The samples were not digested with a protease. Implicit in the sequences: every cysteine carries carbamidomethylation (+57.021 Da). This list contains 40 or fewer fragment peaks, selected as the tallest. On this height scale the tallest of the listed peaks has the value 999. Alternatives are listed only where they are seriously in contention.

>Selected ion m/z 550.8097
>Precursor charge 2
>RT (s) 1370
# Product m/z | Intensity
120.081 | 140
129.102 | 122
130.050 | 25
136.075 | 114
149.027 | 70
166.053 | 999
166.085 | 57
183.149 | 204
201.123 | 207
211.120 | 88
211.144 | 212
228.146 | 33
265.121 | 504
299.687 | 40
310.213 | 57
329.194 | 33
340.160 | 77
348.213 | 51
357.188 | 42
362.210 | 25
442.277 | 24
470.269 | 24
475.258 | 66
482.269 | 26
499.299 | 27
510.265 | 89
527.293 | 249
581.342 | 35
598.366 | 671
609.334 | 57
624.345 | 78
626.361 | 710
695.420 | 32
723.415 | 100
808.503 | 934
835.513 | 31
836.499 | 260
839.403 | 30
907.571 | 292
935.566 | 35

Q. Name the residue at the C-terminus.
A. Methionine, i.e. M.

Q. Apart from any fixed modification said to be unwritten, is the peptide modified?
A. Yes, this peptide carries oxidation on M10.

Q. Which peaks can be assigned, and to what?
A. {"166.05": "y1", "265.12": "y2", "475.26": "y4", "228.15": "b2", "357.19": "b3", "470.27": "b4", "527.29": "b5", "626.36": "b6", "723.42": "b7", "362.21": "b7 2+", "836.50": "b8", "935.57": "b9", "201.12": "y2-CH4SO", "211.12": "b2-NH3", "340.16": "b3-NH3", "510.27": "b5-NH3", "609.33": "b6-NH3", "329.19": "a3", "442.28": "a4", "499.30": "a5", "598.37": "a6", "695.42": "a7", "808.50": "a8", "907.57": "a9", "183.15": "int PI-CO", "211.14": "int PI", "310.21": "int VPI"}

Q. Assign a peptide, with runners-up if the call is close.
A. ARELGVPIVM[Oxidation]
Certainty: very high, 99%
Not ruled out: none in contention

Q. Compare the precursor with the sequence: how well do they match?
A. m/z (calc) = 550.8103; error = -1.0 ppm.

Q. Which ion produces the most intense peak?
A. That's y1 at m/z 166.053, in other words the last residue (M), charge 1+.

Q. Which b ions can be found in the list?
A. b2, b3, b4, b5, b6, b7, b8 and b9.